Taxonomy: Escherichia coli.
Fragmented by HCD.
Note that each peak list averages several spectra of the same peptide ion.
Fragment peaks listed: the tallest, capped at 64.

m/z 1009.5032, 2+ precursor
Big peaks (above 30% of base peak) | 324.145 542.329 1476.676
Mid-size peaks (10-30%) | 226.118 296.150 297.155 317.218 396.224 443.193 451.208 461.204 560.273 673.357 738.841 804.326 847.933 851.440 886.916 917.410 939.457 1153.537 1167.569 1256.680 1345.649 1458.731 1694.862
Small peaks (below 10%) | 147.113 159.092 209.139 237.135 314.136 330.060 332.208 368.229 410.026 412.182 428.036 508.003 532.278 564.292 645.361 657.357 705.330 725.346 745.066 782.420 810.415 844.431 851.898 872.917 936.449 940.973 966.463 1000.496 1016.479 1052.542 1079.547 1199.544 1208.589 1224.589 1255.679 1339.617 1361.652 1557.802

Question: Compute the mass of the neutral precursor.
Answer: A neutral mass of 2016.992 Da follows from (m/z − 1.00728) × 2.

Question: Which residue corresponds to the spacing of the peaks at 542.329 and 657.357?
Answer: Subtraction gives 115.028, which matches the residue mass of aspartate (D) (115.027).

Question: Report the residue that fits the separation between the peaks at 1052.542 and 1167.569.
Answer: Peak-to-peak difference 115.027; matches aspartate (D), residue mass 115.027.

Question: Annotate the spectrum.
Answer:
147.11: y1+ +K
317.22: y3+ +AV
542.33: y5+ +PQ
657.36: y6+ +D
851.44: y8+ +GH
966.46: y9+ +D
1079.55: y10+ +I
1208.59: y11+ +E
1345.65: y12+ +H
1458.73: y13+ +I
1557.80: y14+ +V
1694.86: y15+ +H
847.93: y15++
940.97: y16++ +W
324.15: b2+ +HW
461.20: b3+ +H
560.27: b4+ +V
673.36: b5+ +I
810.42: b6+ +H
939.46: b7+ +E
1052.54: b8+ +I
1167.57: b9+ +D
1224.59: b10+ +G
1361.65: b11+ +H
1476.68: b12+ +D
738.84: b12++
886.92: b15++ +PQA
936.45: b16++ +V
443.19: b3-H2O+
296.15: a2+
532.28: a4+
645.36: a5+
782.42: a6+
1000.50: precursor-H2O++
209.14: int HV-CO
226.12: int PQ
237.14: int HV
297.16: int PQA
396.22: int PQAV
412.18: int DPQA
159.09: Imm-W

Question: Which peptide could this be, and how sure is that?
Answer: HWHVIHEIDGHDPQAVK
Match confidence: secure, 99%

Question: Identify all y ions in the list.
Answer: y1, y3, y5, y6, y8, y9, y10, y11, y12, y13, y14, y15 and y16.

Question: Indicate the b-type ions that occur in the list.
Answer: b2, b3, b4, b5, b6, b7, b8, b9, b10, b11, b12, b15 and b16.